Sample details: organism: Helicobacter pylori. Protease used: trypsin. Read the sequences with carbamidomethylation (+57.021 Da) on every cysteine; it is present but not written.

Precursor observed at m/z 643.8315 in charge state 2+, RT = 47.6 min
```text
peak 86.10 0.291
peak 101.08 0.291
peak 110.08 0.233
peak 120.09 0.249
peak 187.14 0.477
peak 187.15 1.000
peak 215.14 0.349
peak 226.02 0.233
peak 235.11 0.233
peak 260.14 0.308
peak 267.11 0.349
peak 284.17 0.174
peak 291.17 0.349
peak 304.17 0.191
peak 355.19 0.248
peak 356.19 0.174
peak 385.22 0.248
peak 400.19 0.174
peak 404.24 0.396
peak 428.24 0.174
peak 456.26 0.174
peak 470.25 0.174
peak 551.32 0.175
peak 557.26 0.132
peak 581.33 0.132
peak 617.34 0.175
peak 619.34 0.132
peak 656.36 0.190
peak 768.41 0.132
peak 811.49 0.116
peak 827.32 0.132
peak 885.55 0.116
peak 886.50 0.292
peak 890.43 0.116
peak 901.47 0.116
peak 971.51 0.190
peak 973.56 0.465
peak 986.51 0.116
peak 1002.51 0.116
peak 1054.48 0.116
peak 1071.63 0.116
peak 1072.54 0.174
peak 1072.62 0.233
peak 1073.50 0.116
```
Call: TLTWESLATHK
Conf.: 0.99
Calculated mass: 1285.6667 Da
Intensity explained: 21%
Matched peaks:
187.14  a2
215.14  b2
284.17  y2
385.22  y3
456.26  y4
551.32  y5-H2O
656.36  y6
971.51  y8
1072.54  y9